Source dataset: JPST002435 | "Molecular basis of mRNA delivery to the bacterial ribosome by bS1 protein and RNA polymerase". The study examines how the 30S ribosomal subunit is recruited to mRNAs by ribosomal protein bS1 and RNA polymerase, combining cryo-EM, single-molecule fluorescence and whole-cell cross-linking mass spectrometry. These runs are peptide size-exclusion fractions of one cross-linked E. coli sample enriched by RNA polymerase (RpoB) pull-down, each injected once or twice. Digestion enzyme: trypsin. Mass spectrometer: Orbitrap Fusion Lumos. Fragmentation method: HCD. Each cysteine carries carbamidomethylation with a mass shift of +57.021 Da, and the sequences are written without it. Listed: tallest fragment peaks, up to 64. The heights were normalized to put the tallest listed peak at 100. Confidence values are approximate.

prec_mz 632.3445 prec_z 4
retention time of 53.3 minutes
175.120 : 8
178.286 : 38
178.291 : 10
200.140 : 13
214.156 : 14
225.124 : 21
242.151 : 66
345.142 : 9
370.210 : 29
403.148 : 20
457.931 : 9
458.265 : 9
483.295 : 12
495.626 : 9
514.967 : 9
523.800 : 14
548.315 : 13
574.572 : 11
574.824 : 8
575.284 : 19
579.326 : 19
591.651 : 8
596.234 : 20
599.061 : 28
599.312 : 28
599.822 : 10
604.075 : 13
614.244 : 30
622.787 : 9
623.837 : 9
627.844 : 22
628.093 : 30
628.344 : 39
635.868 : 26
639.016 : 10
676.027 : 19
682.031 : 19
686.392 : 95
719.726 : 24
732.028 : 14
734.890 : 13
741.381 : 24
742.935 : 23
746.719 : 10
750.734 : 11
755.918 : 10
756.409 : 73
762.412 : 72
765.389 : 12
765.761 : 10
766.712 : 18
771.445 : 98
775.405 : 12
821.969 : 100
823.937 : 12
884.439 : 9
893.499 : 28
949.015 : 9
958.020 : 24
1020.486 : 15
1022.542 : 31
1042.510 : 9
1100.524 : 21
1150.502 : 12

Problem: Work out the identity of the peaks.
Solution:
y1: 175.120
y9++: 579.326
y10++: 635.868
y11++: 686.392
y11+++: 457.931
y12++: 742.935
y12+++: 495.626
y13++: 771.445
y14++: 821.969
y14+++: 548.315
y15++: 893.499
y16++: 958.020
y16+++: 639.016
y17++: 1022.542
y17+++: 682.031
y18+++: 719.726
y19+++: 762.412
y20++++: 604.075
b2: 242.151
b3: 370.210
b4: 483.295
b6: 741.381
b7: 884.439
b9: 1042.510
y16-H2O++: 949.015
b2-NH3: 225.124
a2: 214.156
precursor-H2O++++: 627.844
precursor-NH3++++: 628.093
y11+++ isotope: 458.265
precursor-NH3++++ isotope: 628.344

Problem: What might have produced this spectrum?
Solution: LQQIEEE(me)TGLTIEQVKDINRR [0.90]